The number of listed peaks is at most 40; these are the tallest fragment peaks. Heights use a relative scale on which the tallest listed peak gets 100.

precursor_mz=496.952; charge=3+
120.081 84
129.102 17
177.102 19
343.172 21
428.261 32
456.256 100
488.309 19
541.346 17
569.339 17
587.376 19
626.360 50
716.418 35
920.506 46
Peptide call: RGEIIGFEVDILK
Probability: 99%
Formula: C68H113N17O20; Share of listed intensity explained: 96%
Peak identities: 120.08 (Imm-F) | 129.10 (y1-H2O) | 343.17 (b3) | 428.26 (a4) | 456.26 (b4) | 488.31 (y4) | 541.35 (a5) | 569.34 (b5) | 587.38 (y5) | 626.36 (b6) | 716.42 (y6) | 920.51 (y8)

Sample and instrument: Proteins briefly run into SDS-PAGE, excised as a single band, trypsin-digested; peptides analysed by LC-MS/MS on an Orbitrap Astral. Sample conditions: material: biological traces on historical clothing; extract: SDS-PAGE single band, trypsin digest. The protease here was trypsin. What were the spectra measured on? Orbitrap Astral.